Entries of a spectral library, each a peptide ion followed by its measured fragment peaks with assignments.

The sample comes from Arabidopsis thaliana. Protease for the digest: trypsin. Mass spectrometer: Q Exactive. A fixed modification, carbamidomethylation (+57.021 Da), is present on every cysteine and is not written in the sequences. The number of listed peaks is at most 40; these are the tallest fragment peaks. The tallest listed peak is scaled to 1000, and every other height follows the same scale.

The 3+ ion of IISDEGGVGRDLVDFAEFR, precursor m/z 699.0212
{934.942, 1000} y17++; {833.912, 164} y15++; {991.487, 142} y18++; {769.394, 108} y14++; {891.425, 84} y16++;
{1200.549, 84}; {669.337, 79} y5; {1547.696, 56}; {925.939, 38} y17-H2O++; {784.366, 34} y6;
{779.953, 33}; {996.512, 29} y8; {586.333, 26}; {829.421, 22}; {714.432, 16};
{883.434, 15} y7; {740.878, 14} y13++; {621.406, 13}; {912.444, 12}; {1008.534, 12};
{986.457, 10}; {825.405, 10} y15-NH3++
Chance of being right: 99%